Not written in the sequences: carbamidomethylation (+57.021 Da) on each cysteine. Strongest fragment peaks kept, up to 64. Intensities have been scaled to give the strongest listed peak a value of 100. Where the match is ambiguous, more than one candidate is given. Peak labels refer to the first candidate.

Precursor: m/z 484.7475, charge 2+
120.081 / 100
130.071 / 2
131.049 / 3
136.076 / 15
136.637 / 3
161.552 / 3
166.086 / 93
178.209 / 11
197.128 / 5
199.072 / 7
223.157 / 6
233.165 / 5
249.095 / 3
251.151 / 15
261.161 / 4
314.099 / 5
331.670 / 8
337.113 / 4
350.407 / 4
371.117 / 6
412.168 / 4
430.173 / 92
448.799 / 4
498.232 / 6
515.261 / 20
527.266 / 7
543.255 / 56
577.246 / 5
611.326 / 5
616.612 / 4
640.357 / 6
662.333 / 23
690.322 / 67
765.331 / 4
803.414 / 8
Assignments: 166.086 -> y1, 430.173 -> b3, 543.255 -> b4, 690.322 -> b5, 803.414 -> b6, 261.161 -> y2-H2O, 412.168 -> b3-H2O, 515.261 -> a4, 662.333 -> a5, 223.157 -> int(HI-CO), 251.151 -> int(HI), 120.081 -> imm. F, 136.076 -> imm. Y
Assignment: YEHIFLF
Match probability: 85%
Also possible: -
Molecular formula: C50H65N9O11; Calculated mass: 967.4804 Da; Measured neutral mass: 967.480 Da; Order not fixed by the main ion series: Y1-H3

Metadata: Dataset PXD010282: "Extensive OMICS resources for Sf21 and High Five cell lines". The study's record names Spodoptera frugiperda and Trichoplusia ni. Recorded for this sample: strain: High Five; material: cells; extract: tryptic peptides, high pH reversed-phase prefractionated; method: MaxQuant Andromeda peak list, HCD FTMS. Protease: trypsin. The peak lists were processed by MaxQuant, which moves fragments of known charge to their 1+ m/z.